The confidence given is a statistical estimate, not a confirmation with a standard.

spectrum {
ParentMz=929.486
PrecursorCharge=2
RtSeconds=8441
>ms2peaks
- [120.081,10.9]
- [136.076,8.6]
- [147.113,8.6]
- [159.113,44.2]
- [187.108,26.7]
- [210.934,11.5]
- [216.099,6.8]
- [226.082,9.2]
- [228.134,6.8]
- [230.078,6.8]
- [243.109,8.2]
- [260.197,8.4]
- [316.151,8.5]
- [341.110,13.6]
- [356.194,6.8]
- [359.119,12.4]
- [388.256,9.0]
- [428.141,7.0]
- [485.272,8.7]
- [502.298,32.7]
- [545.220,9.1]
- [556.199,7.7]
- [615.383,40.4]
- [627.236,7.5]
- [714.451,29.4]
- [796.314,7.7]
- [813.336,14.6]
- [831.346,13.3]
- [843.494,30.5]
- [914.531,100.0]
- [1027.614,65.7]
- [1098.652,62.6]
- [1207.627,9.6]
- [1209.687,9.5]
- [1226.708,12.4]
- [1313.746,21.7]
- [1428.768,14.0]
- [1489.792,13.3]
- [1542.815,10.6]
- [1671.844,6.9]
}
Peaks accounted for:
147.113	y1
260.197	y2
388.256	y3
502.298	y4
615.383	y5
714.451	y6
843.494	y7
914.531	y8
1027.614	y9
1098.652	y10
1226.708	y11
1313.746	y12
1428.768	y13
1542.815	y14
1671.844	y15
187.108	b2
316.151	b3
545.220	b5
831.346	b8
485.272	y4-NH3
1209.687	y11-NH3
813.336	b8-H2O
159.113	a2
216.099	internal-SQ
228.134	internal-LN
230.078	internal-ND
243.109	internal-NQ
356.194	internal-LNQ
359.119	internal-Q[Deamidated]ND
Best match: SVQ[Deamidated]NDSQAIAEVLNQLK
Confidence: very strong, 99%
Mods: deamidation on Q3
Elemental formula: C78H132N22O30
Theoretical neutral mass: 1856.9480 Da
Matched intensity: 86%
Cleavages seen: 15 of 16
Observed mass: 1856.957 Da
Order not fixed by the main ion series: S1-V2

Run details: The origin of the sample is Homo sapiens. The sample: material: stimulated saliva; extract: LysC and trypsin digest; method: nano-LC C18 reversed phase, Q Exactive HF, top12 DDA HCD. The proteins had been digested by trypsin. Fragmentation | HCD.